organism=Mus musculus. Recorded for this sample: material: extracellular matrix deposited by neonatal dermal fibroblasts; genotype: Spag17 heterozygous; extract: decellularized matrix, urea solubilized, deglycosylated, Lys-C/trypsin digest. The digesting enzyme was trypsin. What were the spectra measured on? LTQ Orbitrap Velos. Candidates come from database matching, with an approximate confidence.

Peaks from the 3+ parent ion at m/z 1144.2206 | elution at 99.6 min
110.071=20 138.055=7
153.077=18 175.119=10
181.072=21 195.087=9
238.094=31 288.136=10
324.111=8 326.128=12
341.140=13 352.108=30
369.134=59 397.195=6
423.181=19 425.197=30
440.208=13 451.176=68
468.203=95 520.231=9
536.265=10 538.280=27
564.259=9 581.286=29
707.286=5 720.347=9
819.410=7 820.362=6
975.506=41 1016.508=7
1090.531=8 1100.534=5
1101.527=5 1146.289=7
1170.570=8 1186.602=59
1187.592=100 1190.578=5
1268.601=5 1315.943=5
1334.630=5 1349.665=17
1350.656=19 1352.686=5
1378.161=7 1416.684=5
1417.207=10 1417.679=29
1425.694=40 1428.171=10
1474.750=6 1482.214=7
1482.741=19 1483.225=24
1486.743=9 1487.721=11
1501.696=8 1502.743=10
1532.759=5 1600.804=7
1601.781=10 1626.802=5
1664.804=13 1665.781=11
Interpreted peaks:
175.119	y(1) +R
520.231	y(4) +NC(cam)A
720.347	y(6) +TV
819.410	y(7) +V
975.506	y(9) +GV
1186.602	y(11) +PN
1349.665	y(12) +Y
1425.694	y(25)²⁺
181.072	b(1) +(carb)-H
238.094	b(2) +G
369.134	b(3) +M
468.203	b(4) +V
581.286	b(5) +I
1416.684	y(25)-H2O²⁺
153.077	a(1)
341.140	a(3)
440.208	a(4)
288.136	internal GMV
707.286	internal PSMYNN
110.071	immonium H
1350.656	y(12) iso1
Candidate: (carb)-HGMVIPSMYNNLGLFINHYPNGVVTVNC(cam)AR
Chance of being right: 0.40
Other contenders: anything else (0.60)